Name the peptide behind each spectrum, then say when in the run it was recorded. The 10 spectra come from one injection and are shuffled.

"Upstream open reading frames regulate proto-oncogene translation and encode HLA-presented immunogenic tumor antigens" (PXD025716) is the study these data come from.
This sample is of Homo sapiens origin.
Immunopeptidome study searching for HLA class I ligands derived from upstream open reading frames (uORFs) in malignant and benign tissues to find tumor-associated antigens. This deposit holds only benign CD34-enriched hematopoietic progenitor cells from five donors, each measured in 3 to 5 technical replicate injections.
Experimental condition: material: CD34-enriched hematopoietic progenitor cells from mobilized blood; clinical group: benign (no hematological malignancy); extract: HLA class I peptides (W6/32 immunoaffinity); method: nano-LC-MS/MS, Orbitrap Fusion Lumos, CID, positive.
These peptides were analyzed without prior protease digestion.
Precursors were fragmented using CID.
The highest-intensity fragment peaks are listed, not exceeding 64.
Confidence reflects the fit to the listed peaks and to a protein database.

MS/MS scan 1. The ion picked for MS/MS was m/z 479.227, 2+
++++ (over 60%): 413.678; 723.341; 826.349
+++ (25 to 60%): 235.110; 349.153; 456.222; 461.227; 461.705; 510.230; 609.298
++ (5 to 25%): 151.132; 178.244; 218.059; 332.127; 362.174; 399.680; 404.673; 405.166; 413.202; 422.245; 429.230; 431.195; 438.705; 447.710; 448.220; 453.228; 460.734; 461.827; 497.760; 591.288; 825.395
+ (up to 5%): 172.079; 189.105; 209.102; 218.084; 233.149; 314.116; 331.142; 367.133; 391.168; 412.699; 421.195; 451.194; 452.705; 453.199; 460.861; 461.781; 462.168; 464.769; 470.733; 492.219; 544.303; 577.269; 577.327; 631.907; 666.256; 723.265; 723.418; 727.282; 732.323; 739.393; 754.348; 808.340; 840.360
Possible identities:
1. AHTAEVNCL (0.99)
Explained peaks:
b2	209.102
int. NC	218.059
y2	235.110
y3-H2O	331.142
y3-NH3	332.127
y3	349.153
b7^2+	362.174
b8-H2O^2+	404.673
b8-NH3^2+	405.166
b8^2+	413.678
y4-NH3	431.195
y4	448.220
b5-H2O	492.219
b5	510.230
y5	577.269
b6-H2O	591.288
b6	609.298
b7	723.341
y7-NH3	732.323
b8-H2O	808.340
b8	826.349
RT: 29.6 min

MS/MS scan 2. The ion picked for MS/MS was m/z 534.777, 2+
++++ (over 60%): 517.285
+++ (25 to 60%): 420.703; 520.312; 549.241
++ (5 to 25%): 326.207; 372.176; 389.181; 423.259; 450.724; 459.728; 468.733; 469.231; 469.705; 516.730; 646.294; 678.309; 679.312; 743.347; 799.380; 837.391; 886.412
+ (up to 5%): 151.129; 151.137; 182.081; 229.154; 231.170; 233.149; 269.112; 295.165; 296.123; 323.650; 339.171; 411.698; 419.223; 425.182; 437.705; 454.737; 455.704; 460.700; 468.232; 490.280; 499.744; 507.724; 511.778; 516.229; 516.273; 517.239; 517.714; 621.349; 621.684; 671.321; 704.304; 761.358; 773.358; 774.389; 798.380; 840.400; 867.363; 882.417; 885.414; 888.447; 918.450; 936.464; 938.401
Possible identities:
1. NRDYPPPPL (0.99)
Explained peaks:
y2	229.154
b5^2+	323.650
y3	326.207
b6^2+	372.176
b7-H2O^2+	411.698
b7^2+	420.703
y4	423.259
b8^2+	469.231
y5	520.312
b4	549.241
b5	646.294
b6	743.347
b7	840.400
Probable co-eluting peptide: YPQPPSQSY (2+), giving y1 182.081, y2 269.112, b3 389.181, y6 678.309, b7 798.380, b8 885.414
RT: 41.4 min

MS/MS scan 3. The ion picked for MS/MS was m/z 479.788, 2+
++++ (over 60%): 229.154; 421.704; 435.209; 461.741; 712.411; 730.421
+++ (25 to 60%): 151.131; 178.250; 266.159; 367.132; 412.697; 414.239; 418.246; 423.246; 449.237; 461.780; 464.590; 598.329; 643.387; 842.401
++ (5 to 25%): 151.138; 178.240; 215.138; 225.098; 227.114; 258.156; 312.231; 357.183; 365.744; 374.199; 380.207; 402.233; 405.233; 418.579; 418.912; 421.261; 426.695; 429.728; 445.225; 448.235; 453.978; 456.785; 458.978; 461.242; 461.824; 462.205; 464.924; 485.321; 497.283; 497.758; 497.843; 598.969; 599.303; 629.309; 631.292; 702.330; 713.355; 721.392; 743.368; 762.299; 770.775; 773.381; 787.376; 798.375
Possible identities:
1. SRIKTGSPL (0.95)
Explained peaks:
b2-NH3	227.114
y2	229.154
b8-H2O^2+	405.233
b8^2+	414.239
b4	485.321
b6	643.387
b7-H2O	712.411
b7	730.421
RT: 20.0 min

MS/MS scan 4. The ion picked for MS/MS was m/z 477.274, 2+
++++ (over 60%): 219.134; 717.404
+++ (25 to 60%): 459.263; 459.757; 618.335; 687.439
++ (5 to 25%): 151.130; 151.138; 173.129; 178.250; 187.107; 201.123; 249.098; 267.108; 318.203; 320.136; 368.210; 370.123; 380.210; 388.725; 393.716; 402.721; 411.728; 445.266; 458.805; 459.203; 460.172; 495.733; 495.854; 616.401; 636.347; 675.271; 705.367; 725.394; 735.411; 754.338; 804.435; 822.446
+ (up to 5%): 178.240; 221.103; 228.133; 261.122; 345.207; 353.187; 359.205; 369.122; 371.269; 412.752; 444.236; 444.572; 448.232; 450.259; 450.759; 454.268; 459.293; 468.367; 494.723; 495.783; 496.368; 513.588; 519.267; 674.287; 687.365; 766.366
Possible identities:
1. EHAKAVVSL (0.99)
Explained peaks:
int. VS	187.107
y2-H2O	201.123
y2	219.134
b2-H2O	249.098
b2	267.108
y3	318.203
b3-H2O	320.136
b7-H2O^2+	359.205
b7^2+	368.210
b8-H2O^2+	402.721
b8^2+	411.728
y8^2+	412.752
b4-H2O	448.232
b5-H2O	519.267
y6	616.401
b6-H2O	618.335
b6	636.347
y7	687.439
b7-H2O	717.404
b7	735.411
b8-H2O	804.435
b8	822.446
RT: 24.9 min

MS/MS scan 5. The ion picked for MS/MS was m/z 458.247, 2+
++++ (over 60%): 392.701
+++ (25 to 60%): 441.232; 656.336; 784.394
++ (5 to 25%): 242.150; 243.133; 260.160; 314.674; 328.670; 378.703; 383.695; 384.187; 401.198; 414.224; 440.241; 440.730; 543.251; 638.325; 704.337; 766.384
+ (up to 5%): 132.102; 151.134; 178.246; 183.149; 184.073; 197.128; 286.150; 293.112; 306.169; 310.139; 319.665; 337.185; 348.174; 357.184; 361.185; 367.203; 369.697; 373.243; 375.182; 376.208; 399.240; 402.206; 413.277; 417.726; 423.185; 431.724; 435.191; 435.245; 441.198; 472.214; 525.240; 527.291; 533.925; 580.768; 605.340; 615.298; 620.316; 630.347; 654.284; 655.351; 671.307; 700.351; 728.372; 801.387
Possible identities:
1. ERADALQL (0.99)
Explained peaks:
y1	132.102
y2-H2O	242.150
y2-NH3	243.133
y2	260.160
b2	286.150
b6-H2O^2+	319.665
b6^2+	328.670
b3	357.184
y3	373.243
b7-H2O^2+	383.695
b7-NH3^2+	384.187
b7^2+	392.701
b4	472.214
b5-H2O	525.240
b5	543.251
y6	630.347
b6-H2O	638.325
b6	656.336
b7-H2O	766.384
b7	784.394
RT: 37.8 min

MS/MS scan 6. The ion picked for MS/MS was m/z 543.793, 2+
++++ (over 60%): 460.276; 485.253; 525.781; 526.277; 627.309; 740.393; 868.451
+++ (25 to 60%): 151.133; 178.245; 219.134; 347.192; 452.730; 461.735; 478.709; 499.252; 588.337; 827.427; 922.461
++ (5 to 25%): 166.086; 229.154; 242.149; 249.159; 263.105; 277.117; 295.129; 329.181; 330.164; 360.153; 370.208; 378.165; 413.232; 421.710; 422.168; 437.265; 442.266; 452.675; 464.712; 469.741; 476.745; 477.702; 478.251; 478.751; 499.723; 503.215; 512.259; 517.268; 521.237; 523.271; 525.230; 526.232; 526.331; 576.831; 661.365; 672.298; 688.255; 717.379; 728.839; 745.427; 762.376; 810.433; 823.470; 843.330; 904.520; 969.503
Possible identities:
1. LQQEQLQTV (0.99)
Explained peaks:
y2	219.134
b2	242.149
y3-H2O	329.181
y3-NH3	330.164
y3	347.192
b3	370.208
y4-H2O	442.266
y4	460.276
b4	499.252
y5	588.337
b5	627.309
y6	717.379
b6	740.393
y7-H2O	827.427
b7	868.451
b8	969.503
RT: 41.5 min

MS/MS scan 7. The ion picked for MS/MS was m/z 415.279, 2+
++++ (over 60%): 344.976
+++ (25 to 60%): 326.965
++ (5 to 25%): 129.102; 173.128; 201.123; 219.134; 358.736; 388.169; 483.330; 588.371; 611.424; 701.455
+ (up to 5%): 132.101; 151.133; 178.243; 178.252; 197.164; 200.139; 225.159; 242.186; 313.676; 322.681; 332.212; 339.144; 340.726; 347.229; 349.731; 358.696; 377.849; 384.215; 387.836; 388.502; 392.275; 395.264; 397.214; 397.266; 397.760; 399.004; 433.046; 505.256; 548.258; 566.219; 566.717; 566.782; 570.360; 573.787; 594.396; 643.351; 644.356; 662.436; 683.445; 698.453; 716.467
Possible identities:
1. KLGLAKSI (0.99)
Explained peaks:
y1	132.101
y2-H2O	201.123
y2	219.134
b2-NH3	225.159
b2	242.186
b7-H2O^2+	340.726
y3	347.229
b7^2+	349.731
b4-NH3	395.264
b5	483.330
y6-H2O	570.360
y6	588.371
b6-NH3	594.396
b6	611.424
y7-H2O	683.445
b7	698.453
y7	701.455
RT: 26.3 min

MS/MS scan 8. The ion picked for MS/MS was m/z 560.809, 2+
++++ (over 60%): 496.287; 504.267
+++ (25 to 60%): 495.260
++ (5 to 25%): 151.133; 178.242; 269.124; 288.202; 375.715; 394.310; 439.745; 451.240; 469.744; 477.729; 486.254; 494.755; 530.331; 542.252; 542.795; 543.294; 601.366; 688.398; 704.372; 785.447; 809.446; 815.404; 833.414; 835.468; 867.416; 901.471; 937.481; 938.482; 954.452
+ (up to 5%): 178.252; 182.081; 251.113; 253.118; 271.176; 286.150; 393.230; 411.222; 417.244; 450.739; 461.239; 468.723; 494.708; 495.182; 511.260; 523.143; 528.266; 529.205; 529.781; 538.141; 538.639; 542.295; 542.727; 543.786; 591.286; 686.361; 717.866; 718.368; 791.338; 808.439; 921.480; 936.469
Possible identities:
1. ERFSALERL (0.99)
Explained peaks:
b2-NH3	269.124
y2-NH3	271.176
b2	286.150
y2	288.202
y3	417.244
b8-H2O^2+	486.254
b8^2+	495.260
y8^2+	496.287
y4	530.331
b5	591.286
y5	601.366
b6-H2O	686.361
y6	688.398
b6	704.372
b7-H2O	815.404
b7	833.414
y7	835.468
RT: 43.3 min

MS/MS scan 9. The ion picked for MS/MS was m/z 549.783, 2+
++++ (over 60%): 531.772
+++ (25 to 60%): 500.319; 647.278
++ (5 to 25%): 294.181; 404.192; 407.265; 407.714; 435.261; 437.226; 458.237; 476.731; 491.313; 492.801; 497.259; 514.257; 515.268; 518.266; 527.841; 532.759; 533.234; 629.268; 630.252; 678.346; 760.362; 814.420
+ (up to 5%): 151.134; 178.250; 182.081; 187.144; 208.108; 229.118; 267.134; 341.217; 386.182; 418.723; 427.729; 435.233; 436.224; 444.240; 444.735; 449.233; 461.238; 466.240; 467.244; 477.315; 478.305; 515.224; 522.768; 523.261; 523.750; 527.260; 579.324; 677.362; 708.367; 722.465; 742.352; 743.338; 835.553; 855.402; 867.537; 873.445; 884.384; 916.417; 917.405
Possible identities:
1. QPILNEHTF (0.99)
Explained peaks:
b2-H2O	208.108
y2	267.134
int. ILN	341.217
y3-H2O	386.182
y3	404.192
b7-H2O^2+	407.714
b4-NH3	435.261
y7^2+	437.226
b8-H2O^2+	458.237
b8^2+	467.244
y4-H2O	515.224
y4	533.234
y5-H2O	629.268
y5-NH3	630.252
y5	647.278
b6-H2O	677.362
b6-NH3	678.346
y6-H2O	742.352
y6-NH3	743.338
y6	760.362
b7-H2O	814.420
y7	873.445
RT: 45.3 min

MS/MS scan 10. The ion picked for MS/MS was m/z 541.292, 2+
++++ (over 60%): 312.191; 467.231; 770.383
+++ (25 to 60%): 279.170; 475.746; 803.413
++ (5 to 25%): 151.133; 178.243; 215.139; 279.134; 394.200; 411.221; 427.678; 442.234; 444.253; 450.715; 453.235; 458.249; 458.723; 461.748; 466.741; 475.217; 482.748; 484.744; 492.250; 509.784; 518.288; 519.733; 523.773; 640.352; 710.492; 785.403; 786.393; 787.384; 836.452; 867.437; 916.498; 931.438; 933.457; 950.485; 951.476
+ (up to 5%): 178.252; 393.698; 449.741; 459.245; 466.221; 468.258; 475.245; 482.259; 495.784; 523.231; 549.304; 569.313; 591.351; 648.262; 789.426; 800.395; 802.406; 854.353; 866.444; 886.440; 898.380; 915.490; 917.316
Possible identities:
1. QRVANAYFL (0.99)
Explained peaks:
y2	279.170
b7-NH3^2+	393.698
y3	442.234
b8-H2O^2+	466.741
b8-NH3^2+	467.231
b8^2+	475.746
b5	569.313
b6	640.352
b7-H2O	785.403
b7-NH3	786.393
b7	803.413
b8-NH3	933.457
b8	950.485
RT: 49.0 min